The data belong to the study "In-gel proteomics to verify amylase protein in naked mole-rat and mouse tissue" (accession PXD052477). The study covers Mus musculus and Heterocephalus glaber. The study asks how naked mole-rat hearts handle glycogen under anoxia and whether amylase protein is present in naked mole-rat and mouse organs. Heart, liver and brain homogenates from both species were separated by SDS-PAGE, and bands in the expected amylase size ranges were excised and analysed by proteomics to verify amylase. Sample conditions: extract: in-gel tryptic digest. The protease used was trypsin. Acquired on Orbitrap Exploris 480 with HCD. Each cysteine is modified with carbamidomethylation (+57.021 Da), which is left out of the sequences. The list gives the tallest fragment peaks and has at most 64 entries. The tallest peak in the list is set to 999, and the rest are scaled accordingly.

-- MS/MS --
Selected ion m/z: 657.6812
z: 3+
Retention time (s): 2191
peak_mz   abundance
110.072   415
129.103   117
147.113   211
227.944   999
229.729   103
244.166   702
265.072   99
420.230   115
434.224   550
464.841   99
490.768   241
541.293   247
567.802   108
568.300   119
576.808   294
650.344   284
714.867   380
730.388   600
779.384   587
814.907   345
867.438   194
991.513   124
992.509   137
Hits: {"RISASSQHLTAFEEAVPK": "99%"}
Mods: none
Molecular formula: C86H139N25O28
Explained intensity: 80%
Bonds covered: 11 of 17
Source protein: Aspartyl aminopeptidase (Dnpep, A0AAX6QLM2)
Position in protein: 360-377
Stretches of unproven order: R1-Q7
Peak assignments:
Imm-H 110.072
y1-H2O 129.103
y1 147.113
y2 244.166
b8++ 434.224
b9++ 490.768
b10++ 541.293
b11-H2O++ 567.802
b11-NH3++ 568.300
b11++ 576.808
b12++ 650.344
b13++ 714.867
b7 730.388
b14++ 779.384
b15++ 814.907
b8 867.438
y9 991.513
y9 13C 992.509